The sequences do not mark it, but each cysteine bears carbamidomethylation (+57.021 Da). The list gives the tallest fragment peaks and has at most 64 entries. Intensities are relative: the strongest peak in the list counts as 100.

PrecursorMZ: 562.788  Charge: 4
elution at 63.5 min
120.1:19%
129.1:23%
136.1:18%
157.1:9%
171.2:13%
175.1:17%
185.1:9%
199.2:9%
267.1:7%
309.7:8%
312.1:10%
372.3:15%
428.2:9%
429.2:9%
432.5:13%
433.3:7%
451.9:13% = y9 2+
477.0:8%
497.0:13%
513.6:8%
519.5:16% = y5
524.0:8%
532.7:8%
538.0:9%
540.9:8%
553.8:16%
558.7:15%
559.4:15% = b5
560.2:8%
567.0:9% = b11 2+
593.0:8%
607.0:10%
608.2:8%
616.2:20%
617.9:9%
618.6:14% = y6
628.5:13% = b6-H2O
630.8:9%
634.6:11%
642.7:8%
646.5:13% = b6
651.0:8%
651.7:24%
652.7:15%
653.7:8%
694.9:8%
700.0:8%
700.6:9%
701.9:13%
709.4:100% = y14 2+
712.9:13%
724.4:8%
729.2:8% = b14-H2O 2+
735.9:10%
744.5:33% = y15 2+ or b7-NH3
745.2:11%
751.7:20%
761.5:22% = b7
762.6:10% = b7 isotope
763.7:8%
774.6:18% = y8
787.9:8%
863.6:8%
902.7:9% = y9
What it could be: {"DSKDLSDANAN[+0.9840]TLKGVVEATAK": "65%", "DSKDLSDAN[+0.9840]ANTLKGVVEATAK": "35%"}
Protein match: ATP synthase subunit alpha (atpA, A9W2R3); Protein positions: 485-506; Protein's organism: Methylorubrum extorquens; Neutral mass: 2247.123 Da

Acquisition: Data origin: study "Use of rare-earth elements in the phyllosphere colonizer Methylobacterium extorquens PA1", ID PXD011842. The biological material was derived from Methylorubrum extorquens PA1. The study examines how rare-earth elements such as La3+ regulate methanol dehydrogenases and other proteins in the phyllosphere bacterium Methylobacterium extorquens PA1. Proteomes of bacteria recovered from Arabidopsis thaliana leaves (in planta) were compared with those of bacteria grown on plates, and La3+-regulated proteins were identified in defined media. The sample: strain: PA1; material: bacterial cells. The protease used was trypsin. Setup: Orbitrap Fusion, HCD. Expect fragment mass errors of up to 0.5 m/z.